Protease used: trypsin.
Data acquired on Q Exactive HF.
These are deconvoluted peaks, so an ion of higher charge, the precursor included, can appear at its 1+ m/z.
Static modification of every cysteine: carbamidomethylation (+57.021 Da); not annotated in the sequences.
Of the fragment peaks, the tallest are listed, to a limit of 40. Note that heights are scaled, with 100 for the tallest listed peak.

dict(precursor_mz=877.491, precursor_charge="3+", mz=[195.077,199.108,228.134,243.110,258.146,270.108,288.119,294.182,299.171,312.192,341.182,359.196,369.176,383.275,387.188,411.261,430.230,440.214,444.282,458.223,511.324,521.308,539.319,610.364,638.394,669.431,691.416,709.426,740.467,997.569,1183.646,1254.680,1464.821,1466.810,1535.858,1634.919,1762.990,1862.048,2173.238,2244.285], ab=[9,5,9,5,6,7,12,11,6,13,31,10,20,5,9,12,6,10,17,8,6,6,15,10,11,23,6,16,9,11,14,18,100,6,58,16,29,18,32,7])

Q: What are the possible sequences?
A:
* ETGVAPTLVGAVAPIAWEQAPKPISK | 99%

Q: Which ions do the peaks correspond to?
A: 199.108 (internal PT) | 228.134 (internal GVA) | 258.146 (internal TGV) | 270.108 (b3-H2O) | 288.119 (b3) | 294.182 (internal PTL-H2O) | 299.171 (internal GAVA) | 312.192 (internal PTL) | 369.176 (b4-H2O) | 387.188 (b4) | 411.261 (internal PTLV) | 430.230 (a5) | 440.214 (b5-H2O) | 444.282 (y4) | 458.223 (b5) | 539.319 (internal PTLVGA) | 669.431 (y6) | 740.467 (y7) | 997.569 (y9) | 1183.646 (y10) | 1254.680 (y11) | 1464.821 (y13) | 1535.858 (y14) | 1634.919 (y15) | 1762.990 (y17) | 1862.048 (y18) | 2173.238 (y21) | 2244.285 (y22)

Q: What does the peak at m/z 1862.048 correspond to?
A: Peak m/z 1862.048 -> y18: the last 18 residues (VGAVAPIAWEQAPKPISK), charge 1+.

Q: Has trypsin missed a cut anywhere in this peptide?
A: Missed sites: 0.